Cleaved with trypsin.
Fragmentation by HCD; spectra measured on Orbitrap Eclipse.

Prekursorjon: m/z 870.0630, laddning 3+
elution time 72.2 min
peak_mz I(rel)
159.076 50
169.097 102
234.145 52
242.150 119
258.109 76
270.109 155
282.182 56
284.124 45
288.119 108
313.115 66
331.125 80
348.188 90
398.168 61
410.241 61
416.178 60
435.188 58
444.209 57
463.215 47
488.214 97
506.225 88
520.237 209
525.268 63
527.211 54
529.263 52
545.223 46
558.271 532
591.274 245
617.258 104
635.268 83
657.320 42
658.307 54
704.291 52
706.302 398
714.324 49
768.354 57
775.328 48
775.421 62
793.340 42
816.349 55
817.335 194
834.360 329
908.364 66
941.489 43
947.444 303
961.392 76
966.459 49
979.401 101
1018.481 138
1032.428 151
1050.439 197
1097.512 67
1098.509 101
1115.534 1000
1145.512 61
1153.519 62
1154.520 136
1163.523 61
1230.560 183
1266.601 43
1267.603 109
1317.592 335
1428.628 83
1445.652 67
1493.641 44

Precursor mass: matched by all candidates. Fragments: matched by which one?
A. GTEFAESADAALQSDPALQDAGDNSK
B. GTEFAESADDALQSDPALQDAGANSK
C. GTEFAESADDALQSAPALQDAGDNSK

Result: A, GTEFAESADAALQSDPALQDAGDNSK. Looking at matched b and y ions, we get 25 for A, 9 for B and 19 for C.

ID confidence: confident
Assigned peaks: 159.08 b(2), 169.10 int(PA), 234.15 y(2), 242.15 int(LQ), 258.11 int(ADA), 270.11 b(3)-H2O, 282.18 int(PAL), 284.12 int(DPA), 288.12 b(3), 313.12 int(QSD-H2O), 331.13 int(QSD), 348.19 y(3), 410.24 int(PALQ), 435.19 b(4), 444.21 int(LQSD), 463.22 y(4), 488.21 b(5)-H2O, 506.23 b(5), 520.24 y(5), 525.27 int(PALQD), 558.27 y(11) 2+, 591.27 y(6), 617.26 b(6)-H2O, 635.27 b(6), 704.29 b(7)-H2O, 706.30 y(7), 714.32 y(14)-H2O 2+, 775.33 b(8)-H2O, 793.34 b(8), 816.35 y(8)-H2O, 817.34 y(8)-NH3, 834.36 y(8), 908.36 b(9), 947.44 y(9), 961.39 b(10)-H2O, 979.40 b(10), 1018.48 y(10), 1032.43 b(11)-H2O, 1050.44 b(11), 1098.51 y(11)-NH3, 1115.53 y(11), 1145.51 b(12)-H2O, 1163.52 b(12), 1230.56 y(12), 1317.59 y(13), 1428.63 y(14)-NH3, 1445.65 y(14), 1493.64 b(15)